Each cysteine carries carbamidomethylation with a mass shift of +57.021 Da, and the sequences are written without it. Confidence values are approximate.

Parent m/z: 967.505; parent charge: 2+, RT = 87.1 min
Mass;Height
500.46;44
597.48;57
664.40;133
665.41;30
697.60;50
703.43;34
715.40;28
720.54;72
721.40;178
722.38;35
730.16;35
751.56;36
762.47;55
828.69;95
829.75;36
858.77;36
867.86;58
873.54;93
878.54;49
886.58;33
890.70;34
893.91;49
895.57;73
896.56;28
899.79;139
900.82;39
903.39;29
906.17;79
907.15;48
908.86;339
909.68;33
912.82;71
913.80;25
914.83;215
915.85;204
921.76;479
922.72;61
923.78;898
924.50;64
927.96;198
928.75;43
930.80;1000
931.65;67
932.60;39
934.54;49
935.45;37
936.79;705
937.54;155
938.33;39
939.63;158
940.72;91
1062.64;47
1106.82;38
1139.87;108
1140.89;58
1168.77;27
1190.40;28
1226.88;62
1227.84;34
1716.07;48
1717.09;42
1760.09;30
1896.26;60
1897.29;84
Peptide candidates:
#1 VTWAPPSSIELTNLLVR with a calcium ion in place of two protons (+37.947 Da); the site is not settled	long shot, 30%
Ions assigned:
500.46: y4
597.48: y5-NH3
715.40: y6
721.40: b7-H2O
722.38: b7-H2O 13C
828.69: y7
829.75: y7 13C
908.86: y16-H2O^2
939.63: b9
940.72: b9 13C
1760.09: b16

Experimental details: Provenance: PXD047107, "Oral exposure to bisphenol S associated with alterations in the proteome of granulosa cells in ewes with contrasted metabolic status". Sample origin: Ovis aries. Experimental condition: strain: Ile-de-France; material: granulosa cells from preovulatory follicles; fraction: gel band 1. The proteins underwent trypsin digestion. What were the spectra measured on? LTQ Orbitrap Velos. Expect fragment mass errors of up to 0.5 m/z.